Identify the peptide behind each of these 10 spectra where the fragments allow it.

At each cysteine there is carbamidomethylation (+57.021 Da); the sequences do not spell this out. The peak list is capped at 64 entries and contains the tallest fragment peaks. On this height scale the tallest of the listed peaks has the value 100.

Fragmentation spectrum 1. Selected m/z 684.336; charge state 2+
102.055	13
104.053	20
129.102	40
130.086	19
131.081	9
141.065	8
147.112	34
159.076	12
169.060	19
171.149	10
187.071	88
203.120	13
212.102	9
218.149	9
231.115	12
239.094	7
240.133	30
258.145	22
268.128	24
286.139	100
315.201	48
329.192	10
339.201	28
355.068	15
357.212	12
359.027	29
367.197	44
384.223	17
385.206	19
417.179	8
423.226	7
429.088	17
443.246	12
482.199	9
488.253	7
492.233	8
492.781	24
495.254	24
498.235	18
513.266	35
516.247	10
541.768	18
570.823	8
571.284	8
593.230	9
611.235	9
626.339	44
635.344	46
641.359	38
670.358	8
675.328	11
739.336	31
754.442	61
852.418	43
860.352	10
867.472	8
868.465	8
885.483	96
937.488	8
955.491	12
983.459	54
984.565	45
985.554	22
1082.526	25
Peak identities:
| m/z | ion |
|---|---|
| 147.112 | y1 |
| 218.149 | y2 |
| 315.201 | y3 |
| 482.199 | y4 |
| 611.235 | y5 |
| 739.336 | y6 |
| 852.418 | y7 |
| 983.459 | y8 |
| 492.233 | y8++ |
| 1082.526 | y9 |
| 541.768 | y9++ |
| 187.071 | b2 |
| 286.139 | b3 |
| 385.206 | b4 |
| 516.247 | b5 |
| 129.102 | y1-H2O |
| 130.086 | y1-NH3 |
| 384.223 | y4-H3PO4 |
| 513.266 | y5-H3PO4 |
| 593.230 | y5-H2O |
| 641.359 | y6-H3PO4 |
| 754.442 | y7-H3PO4 |
| 885.483 | y8-H3PO4 |
| 443.246 | y8-H3PO4++ |
| 492.781 | y9-H3PO4++ |
| 570.823 | y11-H3PO4++ |
| 169.060 | b2-H2O |
| 268.128 | b3-H2O |
| 367.197 | b4-H2O |
| 498.235 | b5-H2O |
| 955.491 | b9-H3PO4 |
| 102.055 | a1 |
| 159.076 | a2 |
| 258.145 | a3 |
| 357.212 | a4 |
| 488.253 | a5 |
| 635.344 | p-H3PO4++ |
| 675.328 | p-H2O++ |
| 203.120 | internal-VM-CO |
| 231.115 | internal-VM |
| 104.053 | Imm-M |
Putative peptide: EGVVMLKES(+79.97)PAK
ID confidence: 0.99

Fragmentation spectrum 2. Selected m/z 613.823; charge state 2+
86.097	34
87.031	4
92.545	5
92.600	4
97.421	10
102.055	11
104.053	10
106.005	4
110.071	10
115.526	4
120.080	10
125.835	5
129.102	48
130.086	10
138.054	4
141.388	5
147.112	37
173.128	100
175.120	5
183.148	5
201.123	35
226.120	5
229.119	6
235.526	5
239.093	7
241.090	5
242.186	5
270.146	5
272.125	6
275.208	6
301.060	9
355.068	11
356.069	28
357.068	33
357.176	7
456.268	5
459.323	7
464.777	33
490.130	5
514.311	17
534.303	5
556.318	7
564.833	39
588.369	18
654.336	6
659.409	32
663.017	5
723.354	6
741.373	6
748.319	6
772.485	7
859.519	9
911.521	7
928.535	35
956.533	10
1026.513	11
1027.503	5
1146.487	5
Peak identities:
| m/z | ion |
|---|---|
| 147.112 | y1 |
| 275.208 | y2 |
| 459.323 | y4 |
| 588.369 | y5 |
| 659.409 | y6 |
| 772.485 | y7 |
| 859.519 | y8 |
| 1026.513 | y9 |
| 201.123 | b2 |
| 129.102 | y1-H2O |
| 130.086 | y1-NH3 |
| 928.535 | y9-H3PO4 |
| 464.777 | y9-H3PO4++ |
| 514.311 | y10-H3PO4++ |
| 270.146 | b3-H3PO4 |
| 357.176 | b4-H3PO4 |
| 741.373 | b8-H3PO4 |
| 173.128 | a2 |
| 564.833 | p-H3PO4++ |
| 242.186 | internal-LK |
| 272.125 | internal-AEA |
| 86.097 | Imm-L/I |
| 102.055 | Imm-E |
| 1027.503 | y9 isotope |
Putative peptide: TVS(+79.97)SLAEALKK
ID confidence: 0.90
Runners-up: TVSS(+79.97)LAEALKK (prob. 0.10)
The fragments leave the site open.

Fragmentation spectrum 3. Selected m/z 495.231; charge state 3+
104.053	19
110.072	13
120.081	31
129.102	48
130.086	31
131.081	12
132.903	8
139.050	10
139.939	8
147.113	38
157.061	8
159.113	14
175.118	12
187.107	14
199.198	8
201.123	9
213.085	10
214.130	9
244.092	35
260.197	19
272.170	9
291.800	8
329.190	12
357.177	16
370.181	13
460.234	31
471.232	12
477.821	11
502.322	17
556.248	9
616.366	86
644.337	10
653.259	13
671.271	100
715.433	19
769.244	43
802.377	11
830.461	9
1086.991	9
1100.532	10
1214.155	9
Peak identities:
| m/z | ion |
|---|---|
| 147.113 | y1 |
| 260.197 | y2 |
| 502.322 | y4 |
| 616.366 | y5 |
| 715.433 | y6 |
| 830.461 | y7 |
| 214.130 | b2 |
| 769.244 | b7 |
| 129.102 | y1-H2O |
| 130.086 | y1-NH3 |
| 370.181 | b4-H3PO4 |
| 556.248 | b6-H3PO4 |
| 671.271 | b7-H3PO4 |
| 244.092 | internal-NE |
| 357.177 | internal-NEL |
Putative peptide: GRS(+79.97)SEGDVNELLK
ID confidence: 0.50
Runners-up: GRSS(+79.97)EGDVNELLK (prob. 0.45)
The fragments leave the site open.

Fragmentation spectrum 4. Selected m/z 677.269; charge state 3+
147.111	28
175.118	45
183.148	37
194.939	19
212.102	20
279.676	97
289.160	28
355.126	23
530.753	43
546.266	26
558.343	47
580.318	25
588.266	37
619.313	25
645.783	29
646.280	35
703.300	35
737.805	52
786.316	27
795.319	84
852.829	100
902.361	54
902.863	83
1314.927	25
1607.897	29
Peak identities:
| m/z | ion |
|---|---|
| 175.118 | y1 |
| 289.160 | y2 |
| 558.343 | y4 |
| 279.676 | y4++ |
| 530.753 | y8++ |
| 588.266 | y9++ |
| 645.783 | y10++ |
| 703.300 | y11++ |
| 737.805 | y12-H3PO4++ |
| 795.319 | y13-H3PO4++ |
| 852.829 | y14-H3PO4++ |
| 902.361 | y15-H3PO4++ |
| 646.280 | y10++ isotope |
| 902.863 | y15-H3PO4++ isotope |
Putative peptide: KVDDS(+79.97)DDDEEEDIRNR
ID confidence: 0.99

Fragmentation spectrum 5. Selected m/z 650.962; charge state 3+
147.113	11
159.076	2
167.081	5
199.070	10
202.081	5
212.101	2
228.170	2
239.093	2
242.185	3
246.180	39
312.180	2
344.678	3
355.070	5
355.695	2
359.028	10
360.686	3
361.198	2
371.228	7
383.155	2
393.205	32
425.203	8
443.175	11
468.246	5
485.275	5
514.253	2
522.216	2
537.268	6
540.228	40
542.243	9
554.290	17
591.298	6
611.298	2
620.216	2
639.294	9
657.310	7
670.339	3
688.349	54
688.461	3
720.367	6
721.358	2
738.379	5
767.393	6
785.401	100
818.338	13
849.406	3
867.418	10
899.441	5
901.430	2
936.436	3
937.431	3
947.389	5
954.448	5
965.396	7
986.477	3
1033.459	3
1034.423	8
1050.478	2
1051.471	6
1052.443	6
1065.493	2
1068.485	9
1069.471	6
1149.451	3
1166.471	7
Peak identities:
| m/z | ion |
|---|---|
| 147.113 | y1 |
| 246.180 | y2 |
| 591.298 | y5 |
| 688.349 | y6 |
| 344.678 | y6++ |
| 785.401 | y7 |
| 393.205 | y7++ |
| 899.441 | y8 |
| 986.477 | y9 |
| 242.185 | b2 |
| 371.228 | b3 |
| 485.275 | b4 |
| 965.396 | b8 |
| 1166.471 | b10 |
| 228.170 | y2-H2O |
| 670.339 | y6-H2O |
| 767.393 | y7-H2O |
| 468.246 | b4-NH3 |
| 554.290 | b5-H3PO4 |
| 738.379 | b7-H3PO4 |
| 818.338 | b7-H2O |
| 867.418 | b8-H3PO4 |
| 947.389 | b8-H2O |
| 954.448 | b9-H3PO4 |
| 1034.423 | b9-H2O |
| 1068.485 | b10-H3PO4 |
| 1149.451 | b10-NH3 |
| 202.081 | internal-SN |
| 212.101 | internal-NP |
| 425.203 | internal-PPTE |
| 443.175 | internal-PTED |
| 540.228 | internal-PPTED |
| 542.243 | internal-PTEDV |
| 639.294 | internal-PPTEDV |
| 1069.471 | b10-H3PO4 isotope |
Putative peptide: KLENS(+79.97)PSESNPPTEDVK
ID confidence: 0.98

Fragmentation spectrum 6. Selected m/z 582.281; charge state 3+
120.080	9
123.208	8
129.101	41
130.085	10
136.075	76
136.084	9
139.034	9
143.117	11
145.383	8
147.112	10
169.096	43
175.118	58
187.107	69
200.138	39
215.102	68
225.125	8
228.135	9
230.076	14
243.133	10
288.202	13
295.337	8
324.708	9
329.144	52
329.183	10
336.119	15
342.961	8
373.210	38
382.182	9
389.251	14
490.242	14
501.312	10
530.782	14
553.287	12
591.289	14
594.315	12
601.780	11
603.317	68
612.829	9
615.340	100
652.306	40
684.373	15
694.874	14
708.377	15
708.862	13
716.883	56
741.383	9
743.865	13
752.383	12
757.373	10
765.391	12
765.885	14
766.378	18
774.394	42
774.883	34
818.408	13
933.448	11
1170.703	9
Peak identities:
| m/z | ion |
|---|---|
| 175.118 | y1 |
| 288.202 | y2 |
| 389.251 | y3 |
| 615.340 | y5 |
| 601.780 | y9++ |
| 652.306 | y10++ |
| 215.102 | b2 |
| 329.144 | b3 |
| 684.373 | y6-H3PO4 |
| 603.317 | y10-H3PO4++ |
| 716.883 | y12-H3PO4++ |
| 774.394 | y13-H3PO4++ |
| 187.107 | a2 |
| 200.138 | internal-NL-CO |
| 228.135 | internal-NL |
| 230.076 | internal-DN |
| 329.183 | internal-NLT |
| 136.075 | Imm-Y |
| 774.883 | y13-H3PO4++ isotope |
Putative peptide: VDNLTYRTS(+79.97)PETLR
ID confidence: 0.95

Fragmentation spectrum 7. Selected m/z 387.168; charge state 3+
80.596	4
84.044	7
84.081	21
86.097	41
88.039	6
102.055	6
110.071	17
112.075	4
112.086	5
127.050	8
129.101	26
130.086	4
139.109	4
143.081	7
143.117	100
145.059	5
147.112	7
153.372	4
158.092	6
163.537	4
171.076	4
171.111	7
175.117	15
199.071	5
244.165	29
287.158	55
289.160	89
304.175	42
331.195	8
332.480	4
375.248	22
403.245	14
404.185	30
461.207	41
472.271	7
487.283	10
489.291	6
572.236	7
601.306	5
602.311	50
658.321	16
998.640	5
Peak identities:
| m/z | ion |
|---|---|
| 175.117 | y1 |
| 289.160 | y3 |
| 404.185 | y4 |
| 461.207 | y5 |
| 304.175 | b2 |
| 403.245 | b3 |
| 158.092 | y1-NH3 |
| 572.236 | y6-H2O |
| 601.306 | b5-H3PO4 |
| 658.321 | b6-H3PO4 |
| 375.248 | a3 |
| 84.044 | Imm-E-H2O |
| 88.039 | Imm-D |
| 102.055 | Imm-E |
| 112.086 | Imm-R-NH3 |
Putative peptide: RFVS(+79.97)EGDGGR
ID confidence: 0.99

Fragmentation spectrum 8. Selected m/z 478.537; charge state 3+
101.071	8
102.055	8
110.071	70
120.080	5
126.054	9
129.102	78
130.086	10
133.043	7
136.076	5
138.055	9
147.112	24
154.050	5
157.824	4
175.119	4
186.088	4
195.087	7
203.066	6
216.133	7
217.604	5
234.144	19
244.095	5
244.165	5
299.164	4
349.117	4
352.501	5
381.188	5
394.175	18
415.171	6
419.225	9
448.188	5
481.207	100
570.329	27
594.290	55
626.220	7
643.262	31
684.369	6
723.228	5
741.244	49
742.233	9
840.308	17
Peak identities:
| m/z | ion |
|---|---|
| 147.112 | y1 |
| 234.144 | y2 |
| 394.175 | y3 |
| 481.207 | y4 |
| 594.290 | y5 |
| 626.220 | b6 |
| 741.244 | b7 |
| 840.308 | b8 |
| 129.102 | y1-H2O |
| 130.086 | y1-NH3 |
| 216.133 | y2-H2O |
| 643.262 | b7-H3PO4 |
| 723.228 | b7-H2O |
| 448.188 | internal-ISCS |
| 102.055 | Imm-E |
| 133.043 | Imm-C(cam) |
Putative peptide: KGS(+79.97)GSEDVISCSK
ID confidence: 0.55
Runners-up: KGSGS(+79.97)EDVISCSK (prob. 0.45)
The fragments leave the site open.

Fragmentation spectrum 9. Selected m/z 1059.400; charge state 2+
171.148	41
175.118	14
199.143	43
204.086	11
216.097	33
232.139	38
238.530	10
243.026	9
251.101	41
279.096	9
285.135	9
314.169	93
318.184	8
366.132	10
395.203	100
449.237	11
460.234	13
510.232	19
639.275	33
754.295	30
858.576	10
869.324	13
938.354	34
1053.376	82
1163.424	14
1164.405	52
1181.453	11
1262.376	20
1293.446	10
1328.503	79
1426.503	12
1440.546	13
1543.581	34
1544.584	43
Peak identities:
| m/z | ion |
|---|---|
| 175.118 | y1 |
| 232.139 | y2 |
| 395.203 | y3 |
| 510.232 | y4 |
| 639.275 | y5 |
| 754.295 | y6 |
| 869.324 | y7 |
| 199.143 | b2 |
| 314.169 | b3 |
| 938.354 | y8-H3PO4 |
| 1053.376 | y9-H3PO4 |
| 1262.376 | y10-NH3 |
| 1328.503 | y11-H3PO4 |
| 1543.581 | y13-H3PO4 |
| 171.148 | a2 |
| 216.097 | internal-SQ |
| 251.101 | internal-YS |
| 279.096 | internal-DY |
| 366.132 | internal-DYS |
| 1544.584 | y13-H3PO4 isotope |
Putative peptide: VVDYSQFQDS(+79.97)DDEDYGR
ID confidence: 0.99

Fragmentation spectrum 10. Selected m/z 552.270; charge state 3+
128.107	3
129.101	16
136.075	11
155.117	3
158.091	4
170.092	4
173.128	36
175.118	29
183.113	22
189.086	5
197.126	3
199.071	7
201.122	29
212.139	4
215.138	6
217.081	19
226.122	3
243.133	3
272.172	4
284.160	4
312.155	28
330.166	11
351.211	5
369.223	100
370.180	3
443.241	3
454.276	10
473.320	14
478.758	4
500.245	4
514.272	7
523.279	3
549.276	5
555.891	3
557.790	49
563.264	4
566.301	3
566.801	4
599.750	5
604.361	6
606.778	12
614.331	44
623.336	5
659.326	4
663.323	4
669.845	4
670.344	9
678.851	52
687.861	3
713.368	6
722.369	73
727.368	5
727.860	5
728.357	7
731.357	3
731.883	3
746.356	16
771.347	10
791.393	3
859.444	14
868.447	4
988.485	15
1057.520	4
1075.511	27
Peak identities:
| m/z | ion |
|---|---|
| 175.118 | y1 |
| 272.172 | y2 |
| 369.223 | y3 |
| 563.264 | y9++ |
| 606.778 | y10++ |
| 663.323 | y11++ |
| 771.347 | y13++ |
| 201.122 | b2 |
| 330.166 | b3 |
| 443.241 | b4 |
| 158.091 | y1-NH3 |
| 351.211 | y3-H2O |
| 566.301 | y5-H3PO4 |
| 478.758 | y8-H3PO4++ |
| 514.272 | y9-H3PO4++ |
| 557.790 | y10-H3PO4++ |
| 614.331 | y11-H3PO4++ |
| 678.851 | y12-H3PO4++ |
| 722.369 | y13-H3PO4++ |
| 183.113 | b2-H2O |
| 312.155 | b3-H2O |
| 173.128 | a2 |
| 189.086 | internal-SE-CO |
| 199.071 | internal-SE-H2O |
| 215.138 | internal-EL-CO |
| 217.081 | internal-SE |
| 243.133 | internal-EL |
| 136.075 | Imm-Y |
Putative peptide: LSELSAAYRQS(+79.97)PPR
ID confidence: 0.99

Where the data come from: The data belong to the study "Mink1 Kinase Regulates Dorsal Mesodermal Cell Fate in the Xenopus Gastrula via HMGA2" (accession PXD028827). Sample source (organism): Xenopus tropicalis. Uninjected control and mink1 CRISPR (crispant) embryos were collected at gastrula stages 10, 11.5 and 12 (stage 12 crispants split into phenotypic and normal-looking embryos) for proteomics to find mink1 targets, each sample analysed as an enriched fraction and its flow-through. Note that the instrument was LTQ Orbitrap Elite.